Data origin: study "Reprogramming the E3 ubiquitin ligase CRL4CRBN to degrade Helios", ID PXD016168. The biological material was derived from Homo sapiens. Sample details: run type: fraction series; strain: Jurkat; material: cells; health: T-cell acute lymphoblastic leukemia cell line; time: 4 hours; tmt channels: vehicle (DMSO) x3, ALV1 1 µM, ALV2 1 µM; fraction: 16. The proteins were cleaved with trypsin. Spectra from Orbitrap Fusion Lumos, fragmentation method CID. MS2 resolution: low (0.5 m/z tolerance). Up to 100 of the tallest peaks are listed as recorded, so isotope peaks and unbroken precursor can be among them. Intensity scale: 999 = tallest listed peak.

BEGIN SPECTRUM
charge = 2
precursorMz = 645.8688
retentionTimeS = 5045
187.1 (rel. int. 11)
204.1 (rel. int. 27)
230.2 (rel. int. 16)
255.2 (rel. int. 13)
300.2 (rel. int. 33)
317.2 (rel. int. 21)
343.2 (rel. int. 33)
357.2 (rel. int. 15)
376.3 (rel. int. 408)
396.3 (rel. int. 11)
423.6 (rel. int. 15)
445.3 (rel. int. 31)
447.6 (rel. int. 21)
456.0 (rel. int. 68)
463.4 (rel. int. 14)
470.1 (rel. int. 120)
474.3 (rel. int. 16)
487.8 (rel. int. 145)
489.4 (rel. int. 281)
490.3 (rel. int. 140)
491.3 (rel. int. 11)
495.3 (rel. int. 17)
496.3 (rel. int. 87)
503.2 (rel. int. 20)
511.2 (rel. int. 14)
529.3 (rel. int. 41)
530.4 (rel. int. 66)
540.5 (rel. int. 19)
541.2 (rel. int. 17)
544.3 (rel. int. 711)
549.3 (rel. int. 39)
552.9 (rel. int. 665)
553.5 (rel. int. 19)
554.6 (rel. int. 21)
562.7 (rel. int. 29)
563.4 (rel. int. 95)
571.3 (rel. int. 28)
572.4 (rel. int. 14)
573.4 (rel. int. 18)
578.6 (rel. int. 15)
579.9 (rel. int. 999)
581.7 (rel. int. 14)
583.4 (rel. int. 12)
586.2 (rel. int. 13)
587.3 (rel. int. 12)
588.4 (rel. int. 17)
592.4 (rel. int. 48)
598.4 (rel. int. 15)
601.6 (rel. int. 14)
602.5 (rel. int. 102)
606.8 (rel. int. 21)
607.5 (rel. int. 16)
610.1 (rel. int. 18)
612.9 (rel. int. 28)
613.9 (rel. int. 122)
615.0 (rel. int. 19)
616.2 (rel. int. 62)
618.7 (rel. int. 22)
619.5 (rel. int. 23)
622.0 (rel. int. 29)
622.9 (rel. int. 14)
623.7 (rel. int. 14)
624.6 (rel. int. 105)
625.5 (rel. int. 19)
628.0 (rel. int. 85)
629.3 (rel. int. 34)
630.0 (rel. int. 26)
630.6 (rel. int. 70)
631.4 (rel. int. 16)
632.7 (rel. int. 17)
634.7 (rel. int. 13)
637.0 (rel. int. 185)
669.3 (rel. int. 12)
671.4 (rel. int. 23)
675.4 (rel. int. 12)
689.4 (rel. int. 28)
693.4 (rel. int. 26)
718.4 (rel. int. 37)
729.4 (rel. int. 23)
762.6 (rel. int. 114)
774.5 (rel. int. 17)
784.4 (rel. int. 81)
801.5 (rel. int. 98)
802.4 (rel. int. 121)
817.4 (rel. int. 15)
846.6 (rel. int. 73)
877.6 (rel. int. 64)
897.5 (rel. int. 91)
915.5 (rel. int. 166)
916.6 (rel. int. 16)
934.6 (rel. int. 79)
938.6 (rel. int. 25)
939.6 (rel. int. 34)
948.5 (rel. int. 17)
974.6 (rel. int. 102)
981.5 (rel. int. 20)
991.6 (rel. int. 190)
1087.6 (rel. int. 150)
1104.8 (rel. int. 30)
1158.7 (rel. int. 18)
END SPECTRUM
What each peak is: 300.2 b3; 376.3 y1; 489.4 y2; 496.3 y7++; 529.3 b6; 552.9 y8++; 602.5 y3; 637.0 parent-H2O++; 671.4 b7-H2O; 689.4 b7; 762.6 y4; 784.4 b8-H2O; 802.4 b8; 877.6 y5; 897.5 b9-H2O; 915.5 b9; 934.6 y6; 974.6 y7-NH3; 991.6 y7; 1087.6 y8-NH3; 1104.8 y8
Assignment: SVLGGDC[Carbamidomethyl]LLK[TMT6plex], 99%
Modifications: carbamidomethylation on C7 and a TMT 6/10/11-plex tag on K10; Molecular formula: C53[13C]4H100N13[15N]O17S; Theoretical neutral mass: 1289.7216 Da; Error: +1.1 ppm; Explained intensity: 42%; Bonds covered: 8 of 9; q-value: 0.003; Precursor neutral mass: 1289.723 Da; Order taken from the database: S1-V2